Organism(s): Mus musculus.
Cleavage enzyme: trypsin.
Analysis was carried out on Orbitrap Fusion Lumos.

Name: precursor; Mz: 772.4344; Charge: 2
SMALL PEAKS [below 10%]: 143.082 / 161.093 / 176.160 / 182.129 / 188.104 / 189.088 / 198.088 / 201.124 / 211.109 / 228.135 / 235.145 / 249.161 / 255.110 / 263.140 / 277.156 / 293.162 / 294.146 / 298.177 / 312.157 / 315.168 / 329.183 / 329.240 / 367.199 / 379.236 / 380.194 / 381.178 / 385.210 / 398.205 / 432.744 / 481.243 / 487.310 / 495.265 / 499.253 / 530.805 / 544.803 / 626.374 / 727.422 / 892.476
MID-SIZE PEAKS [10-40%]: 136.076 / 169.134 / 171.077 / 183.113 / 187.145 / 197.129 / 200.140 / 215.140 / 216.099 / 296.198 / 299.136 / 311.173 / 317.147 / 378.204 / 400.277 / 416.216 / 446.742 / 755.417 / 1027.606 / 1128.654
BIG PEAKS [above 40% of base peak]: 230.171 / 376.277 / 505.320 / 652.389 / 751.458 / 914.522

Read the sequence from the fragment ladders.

The precursor is at m/z 772.4344, its charge is 2+, and its neutral mass is 1542.854 Da.

y ladder as read from the C-terminus, with water plus a proton (19.018) as the base:
y1 376.277: +357.259 = K(+229.16)
y2 505.320: +129.043 = E
y3 652.389: +147.069 = F
y4 751.458: +99.069 = V
y5 914.522: +163.064 = Y
y6 1027.606: +113.084 = L/I
y7 1128.654: +101.048 = T
From the final y ion to the full peptide (MH+): 415.21 = a stretch of undetermined residues

b ladder, read from the N-terminal end, beginning with a proton (1.007):
b2 189.088: +188.081 = a gap, perhaps G + M, or S + T
b3 317.147: +128.059 = Q
b4 416.216: +99.069 = V
b ion 892.476: +476.260 = a stretch of undetermined residues
From: last b ion; to: whole peptide (MH+ - H2O); difference: 633.37 = a stretch of undetermined residues

The steps fix {188.081}QVTLYVFEK[TMT6plex], where a mass stands for residues that they leave open. Each L may be isoleucine.

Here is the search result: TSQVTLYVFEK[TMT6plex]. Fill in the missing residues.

- TS: calculated 188.080, observed 188.081
The peptide's calculated mass is 1542.850 Da.

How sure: very strong
Fragment matches: 652.389: y3, 376.277: y1, 230.171: cleaved tag, 751.458: y4, 505.320: y2, 914.522: y5, 299.136: b3-H2O, 216.099: int SQ, 317.147: b3, 215.140: int TL, 136.076: immonium Y, 183.113: int VT-H2O, 171.077: b2-H2O, 311.173: int QVT-H2O, 187.145: int TL-CO, 200.140: int QV-CO, 1128.654: y7, 378.204: int TLY, 197.129: int TL-H2O, 1027.606: y6, 416.216: b4, 398.205: b4-H2O, 189.088: b2, 228.135: int QV, 235.145: int YV-CO, 201.124: int VT, 277.156: int LY, 161.093: a2, 263.140: int YV, 487.310: y2-H2O, 892.476: b8, 499.253: b5-H2O, 315.168: int SQV, 249.161: int LY-CO, 188.104: int SQ-CO, 329.183: int QVT, 198.088: int SQ-H2O